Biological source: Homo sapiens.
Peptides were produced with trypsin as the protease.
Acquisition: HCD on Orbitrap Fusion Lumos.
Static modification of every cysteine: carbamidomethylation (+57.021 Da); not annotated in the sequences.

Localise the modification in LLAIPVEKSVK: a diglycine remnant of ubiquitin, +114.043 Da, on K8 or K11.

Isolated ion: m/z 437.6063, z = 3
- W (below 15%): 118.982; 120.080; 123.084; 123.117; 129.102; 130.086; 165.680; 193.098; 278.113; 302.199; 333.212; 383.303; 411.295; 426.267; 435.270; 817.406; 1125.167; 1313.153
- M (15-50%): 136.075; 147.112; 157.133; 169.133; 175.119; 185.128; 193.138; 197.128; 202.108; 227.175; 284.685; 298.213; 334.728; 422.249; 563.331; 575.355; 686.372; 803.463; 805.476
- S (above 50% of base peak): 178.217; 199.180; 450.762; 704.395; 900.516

Modification site K8, peptide LLAIPVEK(+114.04)SVK. A modification at K8 accounts for y1 at 147.112 and y3 at 333.212, whereas one at K11 does not.

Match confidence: 99%
Peak labels: [(129.102, "y1-H2O"), (130.086, "y1-NH3"), (147.112, "y1"), (157.133, "int LA-CO"), (169.133, "int PV-CO"), (185.128, "int LA"), (197.128, "int PV"), (199.180, "a2"), (227.175, "b2"), (298.213, "b3"), (333.212, "y3"), (383.303, "a4"), (411.295, "b4"), (450.762, "y7^2+"), (575.355, "y4"), (704.395, "y5"), (803.463, "y6"), (900.516, "y7")]